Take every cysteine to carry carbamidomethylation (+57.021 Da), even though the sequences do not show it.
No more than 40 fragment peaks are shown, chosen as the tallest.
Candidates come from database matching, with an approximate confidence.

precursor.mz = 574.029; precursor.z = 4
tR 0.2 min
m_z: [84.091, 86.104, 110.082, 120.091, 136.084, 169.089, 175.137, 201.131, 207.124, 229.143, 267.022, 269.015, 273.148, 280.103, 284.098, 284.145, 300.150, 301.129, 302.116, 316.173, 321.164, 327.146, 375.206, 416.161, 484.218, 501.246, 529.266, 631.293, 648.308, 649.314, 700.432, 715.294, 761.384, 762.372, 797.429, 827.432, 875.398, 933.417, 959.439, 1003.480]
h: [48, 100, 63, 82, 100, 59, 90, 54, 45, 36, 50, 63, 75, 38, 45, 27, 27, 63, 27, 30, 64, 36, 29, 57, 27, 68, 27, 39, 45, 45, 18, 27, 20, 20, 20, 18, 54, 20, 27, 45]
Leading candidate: NWDILAYYNHQNIFYYR
Chance of being right: 90%
Lower-ranked matches: n/a
Modified residues: none | Calculated mass: 2292.0752 Da | Matched intensity: 22% | Cleavages seen: 6 of 16 | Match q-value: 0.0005 | Neutral mass: 2292.087 Da | Residues the ladder does not order: N1-W2, I4-H10, Q11-N12, Y15-R17
Peak annotations: 284.098 [b2-NH3+], 301.129 [b2+], 416.161 [b3+], 484.218 [y3-NH3+], 501.246 [y3+], 631.293 [y4-NH3+], 648.308 [y4+], 761.384 [y5+], 1003.480 [y7+]

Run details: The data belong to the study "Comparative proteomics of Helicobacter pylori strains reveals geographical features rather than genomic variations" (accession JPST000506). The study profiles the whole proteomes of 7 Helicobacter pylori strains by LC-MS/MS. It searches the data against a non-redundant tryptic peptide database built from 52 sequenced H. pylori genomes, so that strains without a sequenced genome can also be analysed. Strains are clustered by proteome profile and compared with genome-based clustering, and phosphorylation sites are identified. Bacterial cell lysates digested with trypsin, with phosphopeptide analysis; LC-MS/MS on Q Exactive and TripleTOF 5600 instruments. Sample details: organism: Helicobacter pylori. Proteins were proteolysed with trypsin.